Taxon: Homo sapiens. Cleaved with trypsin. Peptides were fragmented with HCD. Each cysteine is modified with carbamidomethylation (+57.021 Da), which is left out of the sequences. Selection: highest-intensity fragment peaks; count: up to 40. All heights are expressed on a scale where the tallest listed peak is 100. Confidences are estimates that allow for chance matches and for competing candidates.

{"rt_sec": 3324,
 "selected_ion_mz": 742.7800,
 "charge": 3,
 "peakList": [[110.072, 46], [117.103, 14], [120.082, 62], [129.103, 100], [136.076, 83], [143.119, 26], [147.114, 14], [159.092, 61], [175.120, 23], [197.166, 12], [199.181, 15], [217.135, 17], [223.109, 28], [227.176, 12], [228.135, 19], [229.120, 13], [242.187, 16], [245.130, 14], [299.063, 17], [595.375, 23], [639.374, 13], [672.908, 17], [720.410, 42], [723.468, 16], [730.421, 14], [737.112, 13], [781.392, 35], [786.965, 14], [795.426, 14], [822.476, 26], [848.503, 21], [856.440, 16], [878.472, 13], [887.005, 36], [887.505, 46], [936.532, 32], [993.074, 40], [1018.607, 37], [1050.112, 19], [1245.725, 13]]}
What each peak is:
175.120 → y1
720.410 → y6
848.503 → y7
1018.607 → y9
1245.725 → y11
672.908 → y12++
730.421 → y13++
786.965 → y14++
822.476 → y15++
887.005 → y16++
936.532 → y17++
993.074 → y18++
242.187 → b2
737.112 → precursor-NH3+++
120.082 → imm(F)
887.505 → y16++ M+1
Hits:
1. KLLVEALDVNIGIKGLIFDR - 99%
Modified residues: none; Intensity explained: 41%; Observed mass: 2225.318 Da; Order taken from the database: K1-L2, N10-I11, G12-I13, G15-D19